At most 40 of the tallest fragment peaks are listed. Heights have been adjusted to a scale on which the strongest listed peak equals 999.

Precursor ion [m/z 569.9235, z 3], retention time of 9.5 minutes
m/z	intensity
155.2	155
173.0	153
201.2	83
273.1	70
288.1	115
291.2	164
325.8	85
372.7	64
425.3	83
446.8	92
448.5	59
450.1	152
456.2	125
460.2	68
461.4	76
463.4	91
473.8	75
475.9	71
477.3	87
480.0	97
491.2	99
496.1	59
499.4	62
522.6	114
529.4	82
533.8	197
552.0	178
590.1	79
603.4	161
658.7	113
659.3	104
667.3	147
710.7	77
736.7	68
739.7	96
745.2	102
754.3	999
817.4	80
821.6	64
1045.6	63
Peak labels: y1 +K[Label:13C(6)15N(2)] at 155.2; y2 +K[Label:13C(6)15N(2)] at 291.2; y4 +GD at 463.4; y10²⁺ at 603.4; y11²⁺ +Q at 667.3; y12²⁺ +S at 710.7; y13²⁺ +S at 754.3; b2 +AE at 201.2; b3 +S at 288.1; a2 at 173.0
Candidate sequences:
1. AESSQTC[Carbamidomethyl]HSEQGDK[Label:13C(6)15N(2)]K[Label:13C(6)15N(2)] [firm]
Formula: C53[13C]12H106N18[15N]4O29S; Monoisotopic mass: 1706.7501 Da; Error: -0.8 ppm; Share of listed intensity explained: 44%; Bond coverage: 7 of 14; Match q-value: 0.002; Organism: Homo sapiens; Precursor neutral mass: 1706.749 Da

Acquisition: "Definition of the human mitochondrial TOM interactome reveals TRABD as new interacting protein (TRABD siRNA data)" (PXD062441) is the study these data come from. Material from Homo sapiens was analysed. Experimental condition: strain: HEK293 Flp-In T-REx; material: whole cell lysate; medium: SILAC DMEM high glucose with 10% dialyzed FBS; time: 72 h after siRNA transfection; silac mix: TRABD siRNA versus non-targeting siRNA. Digestion was done with trypsin. MS2 spectra: HCD, acquired on Orbitrap Ascend. Low-resolution MS/MS; allow 0.5 m/z on fragment masses.